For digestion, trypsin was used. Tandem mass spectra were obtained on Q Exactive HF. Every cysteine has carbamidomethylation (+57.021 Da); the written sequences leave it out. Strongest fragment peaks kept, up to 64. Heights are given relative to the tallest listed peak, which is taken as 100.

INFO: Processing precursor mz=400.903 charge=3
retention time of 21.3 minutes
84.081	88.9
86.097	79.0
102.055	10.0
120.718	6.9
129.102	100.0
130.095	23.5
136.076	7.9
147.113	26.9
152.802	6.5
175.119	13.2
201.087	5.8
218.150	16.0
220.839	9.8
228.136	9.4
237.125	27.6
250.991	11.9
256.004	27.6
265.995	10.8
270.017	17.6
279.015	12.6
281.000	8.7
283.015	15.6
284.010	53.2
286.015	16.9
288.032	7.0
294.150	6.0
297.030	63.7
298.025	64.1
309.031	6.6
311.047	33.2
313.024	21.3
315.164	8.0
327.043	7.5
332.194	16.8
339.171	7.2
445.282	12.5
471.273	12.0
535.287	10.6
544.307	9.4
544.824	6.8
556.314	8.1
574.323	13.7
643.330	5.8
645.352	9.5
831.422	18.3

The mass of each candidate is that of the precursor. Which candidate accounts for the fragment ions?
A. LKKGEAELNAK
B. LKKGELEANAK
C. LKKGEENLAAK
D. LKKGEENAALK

(A)
b and y ions matched to peaks: 8 for A, 6 for B, 5 for C and 4 for D.

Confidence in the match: 99%
Fragment assignments: K-NH3 immonium at 84.081 | L/I immonium at 86.097 | E immonium at 102.055 | y1-H2O at 129.102 | y1 at 147.113 | y2 at 218.150 | y3-NH3 at 315.164 | y3 at 332.194 | y4 at 445.282 | y10(2+) at 544.307 | y5-H2O at 556.314 | y5 at 574.323 | y6 at 645.352 | y8 at 831.422